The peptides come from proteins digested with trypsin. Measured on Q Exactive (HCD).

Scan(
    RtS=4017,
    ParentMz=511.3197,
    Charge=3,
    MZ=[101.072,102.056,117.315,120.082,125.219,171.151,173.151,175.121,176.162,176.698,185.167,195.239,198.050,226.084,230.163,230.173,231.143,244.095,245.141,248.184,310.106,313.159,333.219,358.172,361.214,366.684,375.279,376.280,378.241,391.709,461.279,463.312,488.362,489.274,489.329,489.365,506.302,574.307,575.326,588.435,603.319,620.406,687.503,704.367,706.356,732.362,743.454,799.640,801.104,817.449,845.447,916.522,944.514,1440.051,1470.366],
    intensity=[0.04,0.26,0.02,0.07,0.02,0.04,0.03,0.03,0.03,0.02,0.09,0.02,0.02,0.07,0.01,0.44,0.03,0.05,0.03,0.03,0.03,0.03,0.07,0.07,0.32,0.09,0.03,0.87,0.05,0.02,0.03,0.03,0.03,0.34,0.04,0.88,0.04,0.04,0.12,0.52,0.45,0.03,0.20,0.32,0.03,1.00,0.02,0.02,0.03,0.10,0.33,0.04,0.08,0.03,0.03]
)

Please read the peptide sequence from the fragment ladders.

Converting the precursor at m/z 511.3197 (3+) to neutral mass gives 1530.937 Da.

y-ion ladder, read starting at the C-terminus, from H2O plus a proton (19.018):
y1 376.280: +357.262 = K(+229.16)
y2 489.365: +113.085 = L/I
y3 588.435: +99.070 = V
y4 687.503: +99.068 = V
Whole peptide (MH+) minus the last y ion: 844.44 = an unresolved gap

In the b series, reading runs from the N-terminus and begins at a proton (1.007):
b1 361.214: +360.207 = M with the terminal +229.16
b2 489.274: +128.060 = Q
b3 603.319: +114.045 = N
b4 732.362: +129.043 = E
b5 845.447: +113.085 = L/I
b6 944.514: +99.067 = V
Subtract the last b ion from the whole peptide (MH+, less water): 569.42 = an unresolved gap

Peptide match [TMT6plex]-MQNELVVLK[TMT6plex]; calc. mass 1530.921 Da. The masses do not tell L from I, so that choice is not read from the ladders.

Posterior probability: 0.99
Peak labels: imm Q = 101.07; imm E = 102.06; internal NE-18 = 226.08; cleaved tag = 230.17; internal NE = 244.10; a1 = 333.22; b1 = 361.21; y1 = 376.28; a2 = 461.28; b2 = 489.27; y2 = 489.37; a3 = 575.33; y3 = 588.44; b3 = 603.32; y4 = 687.50; a4 = 704.37; b4 = 732.36; a5 = 817.45; b5 = 845.45; a6 = 916.52; b6 = 944.51